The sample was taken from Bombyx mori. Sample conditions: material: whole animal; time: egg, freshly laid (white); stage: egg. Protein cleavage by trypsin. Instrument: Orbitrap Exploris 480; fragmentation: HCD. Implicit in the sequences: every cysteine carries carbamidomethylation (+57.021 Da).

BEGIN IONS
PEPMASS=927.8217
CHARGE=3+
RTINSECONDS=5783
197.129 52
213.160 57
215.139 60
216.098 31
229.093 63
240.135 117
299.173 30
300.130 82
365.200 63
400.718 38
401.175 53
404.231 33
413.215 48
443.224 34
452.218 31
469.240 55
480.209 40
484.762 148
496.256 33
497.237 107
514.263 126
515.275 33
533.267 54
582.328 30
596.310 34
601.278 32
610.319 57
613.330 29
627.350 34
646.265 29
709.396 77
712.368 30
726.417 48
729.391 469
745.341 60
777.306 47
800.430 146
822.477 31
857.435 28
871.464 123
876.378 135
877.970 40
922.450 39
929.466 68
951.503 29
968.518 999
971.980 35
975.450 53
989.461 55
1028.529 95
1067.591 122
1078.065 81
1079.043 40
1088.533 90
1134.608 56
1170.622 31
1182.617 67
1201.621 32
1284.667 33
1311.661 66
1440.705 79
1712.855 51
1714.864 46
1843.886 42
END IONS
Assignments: 404.231 is y3; 533.267 is y4; 729.391 is y6; 365.200 is y6^2+; 800.430 is y7; 400.718 is y7^2+; 871.464 is y8; 968.518 is y9; 484.762 is y9^2+; 1067.591 is y10; 1182.617 is y11; 1311.661 is y12; 1440.705 is y13; 1712.855 is y16; 1843.886 is y17; 922.450 is y17^2+; 971.980 is y18^2+; 1028.529 is y19^2+; 1078.065 is y20^2+; 1134.608 is y21^2+; 215.139 is b2; 443.224 is b4; 514.263 is b5; 627.350 is b6; 726.417 is b7; 1714.864 is b16; 712.368 is y6-17; 951.503 is y9-17; 197.129 is b2-18; 496.256 is b5-18; 497.237 is b5-17; 610.319 is b6-17; 709.396 is b7-17; 822.477 is b8-17; 213.160 is internal LV; 216.098 is internal TN; 229.093 is internal NN; 240.135 is internal PAA; 299.173 is internal NAL; 300.130 is internal NNA; 413.215 is internal NNAL
Peptide candidates:
1. LTNNALVLVMGSKEEDVPAAPVEQTR - 0.99
Elemental formula: C119H201N33O41S; Calculated monoisotopic mass: 2780.4378 Da; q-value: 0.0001